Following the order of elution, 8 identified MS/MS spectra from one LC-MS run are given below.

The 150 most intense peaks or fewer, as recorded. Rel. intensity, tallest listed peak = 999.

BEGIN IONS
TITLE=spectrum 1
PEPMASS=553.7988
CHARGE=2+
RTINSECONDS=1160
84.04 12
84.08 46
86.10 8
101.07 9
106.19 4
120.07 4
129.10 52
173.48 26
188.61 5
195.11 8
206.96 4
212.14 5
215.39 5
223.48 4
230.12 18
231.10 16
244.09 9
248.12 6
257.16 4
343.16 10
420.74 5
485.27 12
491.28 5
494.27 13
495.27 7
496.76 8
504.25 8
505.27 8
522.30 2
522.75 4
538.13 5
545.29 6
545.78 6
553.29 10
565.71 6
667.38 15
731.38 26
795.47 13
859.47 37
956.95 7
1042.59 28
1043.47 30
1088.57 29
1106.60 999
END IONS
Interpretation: KM(ox)VENIKQT
How sure: 90%
Calculated mass: 1105.5801 Da; Backbone bonds with an ion: 4 of 8; Organism: Homo sapiens
Fragment assignments:
immonium E-H2O	84.04
immonium K-NH3	84.08
immonium L/I	86.10
immonium Q	101.07
y1	120.07
b2-CH4SO	212.14
y2-H2O	230.12
y2-NH3	231.10
y2	248.12
b8-H2O++	485.27
b8++	494.27
b4	504.25
parent-NH3++	545.29
b6	731.38
b7-CH4SO	795.47
b7	859.47

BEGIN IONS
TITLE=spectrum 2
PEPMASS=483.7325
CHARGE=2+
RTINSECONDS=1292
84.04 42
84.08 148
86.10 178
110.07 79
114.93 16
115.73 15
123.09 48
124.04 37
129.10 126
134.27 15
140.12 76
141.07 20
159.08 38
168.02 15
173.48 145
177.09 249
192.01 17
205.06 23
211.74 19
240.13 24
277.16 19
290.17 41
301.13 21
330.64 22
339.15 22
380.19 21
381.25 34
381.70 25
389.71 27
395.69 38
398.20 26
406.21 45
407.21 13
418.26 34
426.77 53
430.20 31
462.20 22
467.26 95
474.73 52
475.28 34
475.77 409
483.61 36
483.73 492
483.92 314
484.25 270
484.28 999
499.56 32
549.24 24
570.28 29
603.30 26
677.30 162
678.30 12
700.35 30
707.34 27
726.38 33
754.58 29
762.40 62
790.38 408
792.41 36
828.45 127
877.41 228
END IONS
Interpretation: GM(ox)KESQISA
How sure: 99%
Calculated mass: 965.4488 Da; Backbone bonds with an ion: 6 of 8; Organism: Homo sapiens
Fragment assignments:
immonium E-H2O	84.04
immonium K-NH3	84.08
immonium L/I	86.10
b2-CH4SO	141.07
y2-H2O	159.08
y2	177.09
b2	205.06
y3	290.17
b6-NH3++	330.64
b6++	339.15
b7++	395.69
b4-CH4SO	398.20
b8-H2O++	430.20
b4	462.20
parent-H2O++	474.73
parent++	483.73
b5	549.24
b6	677.30
b6 13C	678.30
b7-CH4SO	726.38
y7	762.40
b7	790.38
b8	877.41

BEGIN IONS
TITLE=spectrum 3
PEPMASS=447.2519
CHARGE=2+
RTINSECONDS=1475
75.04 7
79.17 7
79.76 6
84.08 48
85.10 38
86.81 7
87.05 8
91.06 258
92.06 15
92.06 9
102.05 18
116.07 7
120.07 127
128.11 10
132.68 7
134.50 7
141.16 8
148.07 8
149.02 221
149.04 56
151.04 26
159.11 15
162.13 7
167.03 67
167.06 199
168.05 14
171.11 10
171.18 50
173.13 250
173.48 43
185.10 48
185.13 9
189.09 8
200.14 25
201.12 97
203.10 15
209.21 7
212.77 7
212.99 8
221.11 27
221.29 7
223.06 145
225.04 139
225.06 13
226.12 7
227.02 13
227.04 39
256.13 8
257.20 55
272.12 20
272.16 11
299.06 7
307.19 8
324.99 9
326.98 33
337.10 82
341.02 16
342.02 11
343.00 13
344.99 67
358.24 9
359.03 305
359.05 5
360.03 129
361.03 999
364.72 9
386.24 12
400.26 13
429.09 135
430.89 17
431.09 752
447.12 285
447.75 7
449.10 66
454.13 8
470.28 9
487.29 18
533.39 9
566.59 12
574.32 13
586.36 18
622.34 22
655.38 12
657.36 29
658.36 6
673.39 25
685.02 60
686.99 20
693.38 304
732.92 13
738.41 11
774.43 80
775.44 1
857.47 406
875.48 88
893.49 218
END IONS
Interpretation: SLAKSVSTT
How sure: 99%
Calculated mass: 892.4866 Da; Backbone bonds with an ion: 7 of 8; Organism: Homo sapiens
Fragment assignments:
immonium K-NH3	84.08
y1-H2O	102.05
y1	120.07
a2	173.13
b2	201.12
y2-H2O	203.10
y2	221.11
b3	272.16
b4	400.26
b5	487.29
b6	586.36
y6	622.34
b7-H2O	655.38
b7	673.39
y7	693.38
b8	774.43
b8 13C	775.44
parent	893.49

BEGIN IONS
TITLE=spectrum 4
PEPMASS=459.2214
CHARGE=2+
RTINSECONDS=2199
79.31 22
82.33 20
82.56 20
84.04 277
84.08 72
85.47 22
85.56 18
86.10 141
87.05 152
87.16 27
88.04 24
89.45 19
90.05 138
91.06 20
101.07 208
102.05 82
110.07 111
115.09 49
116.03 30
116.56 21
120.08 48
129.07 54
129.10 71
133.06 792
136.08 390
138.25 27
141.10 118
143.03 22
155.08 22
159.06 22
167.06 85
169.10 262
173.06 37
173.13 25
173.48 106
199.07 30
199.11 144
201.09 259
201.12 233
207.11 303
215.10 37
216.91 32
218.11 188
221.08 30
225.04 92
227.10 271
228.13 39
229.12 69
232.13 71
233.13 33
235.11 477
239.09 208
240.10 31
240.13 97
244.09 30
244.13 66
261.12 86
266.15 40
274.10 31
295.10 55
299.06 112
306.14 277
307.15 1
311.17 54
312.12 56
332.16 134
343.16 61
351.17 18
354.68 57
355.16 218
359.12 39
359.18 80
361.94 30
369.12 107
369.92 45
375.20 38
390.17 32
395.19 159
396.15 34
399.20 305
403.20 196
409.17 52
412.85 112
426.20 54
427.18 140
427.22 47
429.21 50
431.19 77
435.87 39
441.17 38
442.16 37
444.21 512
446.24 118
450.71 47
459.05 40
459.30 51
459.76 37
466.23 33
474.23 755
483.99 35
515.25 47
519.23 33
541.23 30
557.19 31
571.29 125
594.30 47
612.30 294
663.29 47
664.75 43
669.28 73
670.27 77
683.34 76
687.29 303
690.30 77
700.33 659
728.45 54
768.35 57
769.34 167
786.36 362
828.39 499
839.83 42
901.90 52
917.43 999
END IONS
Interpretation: YAAPAPEQA
How sure: 99%
Calculated mass: 916.4290 Da; Backbone bonds with an ion: 7 of 8; Organism: Homo sapiens
Fragment assignments:
immonium E-H2O	84.04
y1	90.05
y1 13C	91.06
immonium Q	101.07
immonium E	102.05
immonium Y	136.08
y2-NH3	201.09
a2	207.11
y2	218.11
b2	235.11
AAP internal	240.13
PAP internal	266.15
b3	306.14
b3 13C	307.15
AAPA internal	311.17
PEQ internal	355.16
a4	375.20
PAPE internal	395.19
b4	403.20
y4-H2O	426.20
y4-NH3	427.18
y4	444.21
a5	446.24
parent-NH3++	450.71
b5	474.23
y5	515.25
b6	571.29
y6	612.30
y7	683.34
b7	700.33
b8	828.39
parent	917.43

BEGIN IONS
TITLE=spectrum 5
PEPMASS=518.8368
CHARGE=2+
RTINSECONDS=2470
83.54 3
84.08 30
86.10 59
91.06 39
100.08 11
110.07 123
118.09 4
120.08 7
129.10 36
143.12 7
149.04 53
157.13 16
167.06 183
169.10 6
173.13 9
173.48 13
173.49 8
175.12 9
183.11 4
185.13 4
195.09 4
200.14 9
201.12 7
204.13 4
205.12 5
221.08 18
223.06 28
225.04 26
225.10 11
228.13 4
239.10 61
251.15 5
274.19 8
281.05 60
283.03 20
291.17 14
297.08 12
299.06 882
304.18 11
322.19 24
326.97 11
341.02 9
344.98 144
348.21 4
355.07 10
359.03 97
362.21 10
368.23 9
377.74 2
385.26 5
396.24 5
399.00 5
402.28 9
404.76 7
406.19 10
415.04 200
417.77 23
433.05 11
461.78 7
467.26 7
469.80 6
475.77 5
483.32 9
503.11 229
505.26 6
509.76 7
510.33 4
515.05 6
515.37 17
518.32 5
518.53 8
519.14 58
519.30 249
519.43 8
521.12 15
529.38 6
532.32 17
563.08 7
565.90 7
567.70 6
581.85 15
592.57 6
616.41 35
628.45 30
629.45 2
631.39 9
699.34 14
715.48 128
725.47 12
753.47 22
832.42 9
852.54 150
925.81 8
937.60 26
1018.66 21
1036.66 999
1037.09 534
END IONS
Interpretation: ALHSLLKRV
How sure: 90%
Calculated mass: 1035.6553 Da; Backbone bonds with an ion: 8 of 8; Organism: Homo sapiens
Fragment assignments:
immonium K-NH3	84.08
immonium L/I	86.10
y1-H2O	100.08
immonium H	110.07
y1	118.09
a2	157.13
b2	185.13
y2	274.19
b3-H2O	304.18
b3	322.19
y3-NH3	385.26
y3	402.28
y7-H2O++	417.77
y8++	483.32
y4	515.37
y5	628.45
y5 13C	629.45
y6	715.48
y7	852.54
parent	1036.66

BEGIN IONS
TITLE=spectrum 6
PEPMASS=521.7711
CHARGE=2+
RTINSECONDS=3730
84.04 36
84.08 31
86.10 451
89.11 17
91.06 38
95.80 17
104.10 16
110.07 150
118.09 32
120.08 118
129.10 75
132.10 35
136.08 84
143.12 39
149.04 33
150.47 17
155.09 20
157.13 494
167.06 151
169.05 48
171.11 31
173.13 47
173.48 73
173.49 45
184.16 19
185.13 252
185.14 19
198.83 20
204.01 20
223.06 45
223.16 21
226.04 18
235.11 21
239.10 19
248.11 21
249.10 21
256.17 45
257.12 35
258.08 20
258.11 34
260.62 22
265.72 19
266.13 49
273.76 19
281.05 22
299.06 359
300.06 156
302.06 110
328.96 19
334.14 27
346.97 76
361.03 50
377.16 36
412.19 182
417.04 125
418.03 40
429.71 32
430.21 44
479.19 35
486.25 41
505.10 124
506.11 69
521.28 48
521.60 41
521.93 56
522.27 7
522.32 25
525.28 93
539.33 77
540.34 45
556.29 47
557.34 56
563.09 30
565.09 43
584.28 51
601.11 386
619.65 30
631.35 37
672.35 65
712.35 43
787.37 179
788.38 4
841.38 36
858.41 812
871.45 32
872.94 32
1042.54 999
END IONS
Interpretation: ALADFIHQQ
How sure: 99%
Calculated mass: 1041.5243 Da; Backbone bonds with an ion: 6 of 8; Organism: Homo sapiens
Fragment assignments:
immonium Q-NH3	84.04
immonium L/I	86.10
immonium H	110.07
immonium F	120.08
a2	157.13
b2	185.13
b3	256.17
y2-H2O	257.12
y2-NH3	258.11
HQ internal	266.13
ADF internal	334.14
y3	412.19
y7++	429.71
y8++	486.25
y4	525.28
b6	631.35
y5	672.35
y6	787.37
y6 13C	788.38
y7-NH3	841.38
y7	858.41
parent	1042.54

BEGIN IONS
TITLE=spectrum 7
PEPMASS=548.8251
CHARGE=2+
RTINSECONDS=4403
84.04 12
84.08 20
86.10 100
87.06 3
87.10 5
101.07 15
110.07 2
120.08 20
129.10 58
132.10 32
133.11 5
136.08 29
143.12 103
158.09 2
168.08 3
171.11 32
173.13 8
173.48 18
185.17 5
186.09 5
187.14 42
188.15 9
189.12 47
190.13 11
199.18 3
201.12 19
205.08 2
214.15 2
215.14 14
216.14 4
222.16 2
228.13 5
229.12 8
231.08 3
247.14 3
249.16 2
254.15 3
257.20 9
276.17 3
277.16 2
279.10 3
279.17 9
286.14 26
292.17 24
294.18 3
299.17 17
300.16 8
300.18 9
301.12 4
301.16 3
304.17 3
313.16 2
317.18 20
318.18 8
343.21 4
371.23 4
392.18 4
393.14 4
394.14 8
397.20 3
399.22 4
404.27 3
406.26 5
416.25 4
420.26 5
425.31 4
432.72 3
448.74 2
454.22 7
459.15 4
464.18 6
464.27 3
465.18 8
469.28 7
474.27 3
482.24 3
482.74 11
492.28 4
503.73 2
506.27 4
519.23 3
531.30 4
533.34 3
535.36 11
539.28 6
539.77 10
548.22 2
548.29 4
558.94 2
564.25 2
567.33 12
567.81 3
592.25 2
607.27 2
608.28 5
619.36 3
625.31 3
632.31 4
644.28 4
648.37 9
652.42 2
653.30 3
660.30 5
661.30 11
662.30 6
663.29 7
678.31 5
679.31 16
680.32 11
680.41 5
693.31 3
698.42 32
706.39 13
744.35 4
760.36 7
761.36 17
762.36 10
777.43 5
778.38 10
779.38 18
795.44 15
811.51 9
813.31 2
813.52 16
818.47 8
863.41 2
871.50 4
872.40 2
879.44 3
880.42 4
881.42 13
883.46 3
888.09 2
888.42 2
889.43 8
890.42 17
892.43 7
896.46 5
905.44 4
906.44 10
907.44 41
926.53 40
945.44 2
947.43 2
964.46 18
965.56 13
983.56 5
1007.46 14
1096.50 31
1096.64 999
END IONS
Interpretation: GLDIYKKFL
How sure: 99%
Calculated mass: 1095.6328 Da; Backbone bonds with an ion: 6 of 8; Organism: Homo sapiens
Fragment assignments:
immonium K-NH3	84.08
immonium L/I	86.10
immonium L/I 13C	87.10
immonium F	120.08
y1	132.10
y1 13C	133.11
immonium Y	136.08
a2	143.12
b2	171.11
y2	279.17
b3	286.14
a4	371.23
DIY internal	392.18
b4	399.22
KKF internal	404.27
y6++	406.26
YKK internal	420.26
b8-H2O++	474.27
IYKK internal	533.34
y4	535.36
YKKF internal	567.33
y5	698.42
y6	811.51
b7	818.47
y7	926.53
parent	1096.64
Probable co-eluting peptide: TIYDNAVQGL (2+, m/z 547.28): y2 189.12, b2 215.14, y3 317.18, y4 416.25, b5 607.27, b6 678.31, b8 905.44

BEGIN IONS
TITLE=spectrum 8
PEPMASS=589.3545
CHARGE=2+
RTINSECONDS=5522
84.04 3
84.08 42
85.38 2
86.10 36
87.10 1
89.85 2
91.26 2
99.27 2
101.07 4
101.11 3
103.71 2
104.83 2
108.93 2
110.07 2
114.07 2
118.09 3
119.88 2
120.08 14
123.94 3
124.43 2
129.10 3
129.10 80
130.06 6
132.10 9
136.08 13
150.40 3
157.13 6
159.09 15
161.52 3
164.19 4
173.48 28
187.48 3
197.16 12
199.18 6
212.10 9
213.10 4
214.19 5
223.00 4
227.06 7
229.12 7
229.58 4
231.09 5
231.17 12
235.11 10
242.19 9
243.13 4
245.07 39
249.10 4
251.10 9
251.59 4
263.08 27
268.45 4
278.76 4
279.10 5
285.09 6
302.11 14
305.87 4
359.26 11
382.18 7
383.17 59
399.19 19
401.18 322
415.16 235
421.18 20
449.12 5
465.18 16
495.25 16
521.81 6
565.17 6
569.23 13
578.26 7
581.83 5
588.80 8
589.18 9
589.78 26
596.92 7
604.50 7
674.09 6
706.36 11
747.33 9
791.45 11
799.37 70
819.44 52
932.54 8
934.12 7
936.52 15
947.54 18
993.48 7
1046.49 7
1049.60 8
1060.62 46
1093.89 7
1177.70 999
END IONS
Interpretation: KIWDYLKLV
How sure: 90%
Calculated mass: 1176.6907 Da; Backbone bonds with an ion: 6 of 8; Organism: Homo sapiens
Fragment assignments:
immonium K-NH3	84.08
immonium L/I	86.10
immonium L/I 13C	87.10
a1	101.11
y1	118.09
immonium Y	136.08
immonium W	159.09
a2	214.19
y2	231.17
b2	242.19
y3	359.26
b8-H2O++	521.81
b5	706.36
a6	791.45
b6	819.44
y7	936.52
b7	947.54
y8	1049.60
b8	1060.62
parent	1177.70

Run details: Taxon: Homo sapiens. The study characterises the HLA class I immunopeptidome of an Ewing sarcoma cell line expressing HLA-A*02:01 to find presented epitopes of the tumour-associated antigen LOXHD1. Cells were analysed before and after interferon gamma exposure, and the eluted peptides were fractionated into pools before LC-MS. Was there a digestion step? No, the peptides were measured without protease treatment. Instrument of acquisition: Orbitrap Fusion.